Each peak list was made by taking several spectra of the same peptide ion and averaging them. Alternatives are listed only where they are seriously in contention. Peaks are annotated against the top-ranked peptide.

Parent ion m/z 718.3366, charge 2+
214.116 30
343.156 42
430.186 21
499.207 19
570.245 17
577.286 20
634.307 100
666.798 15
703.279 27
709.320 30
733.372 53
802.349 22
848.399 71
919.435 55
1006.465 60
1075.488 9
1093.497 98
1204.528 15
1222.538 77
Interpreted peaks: y6 634.307; y11 1093.497; y12 1222.538; y8 848.399; y10 1006.465; y9 919.435; y7 733.372; b3 343.156; b2 214.116; precursor-H2O++ 709.320; b7 703.279; b8 802.349; b4 430.186; y5 577.286; b5-H2O 499.207; b6-H2O 570.245; y12-H2O 1204.528; y11-H2O 1075.488
Peptide: NVESSADVGNSQTK (confidence 99%)
Mods: none; Calculated monoisotopic mass: 1434.6587 Da; Cleavages seen: 8 of 13

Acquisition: Sample source (organism): Zea mays. MS2 fragmentation method: CID.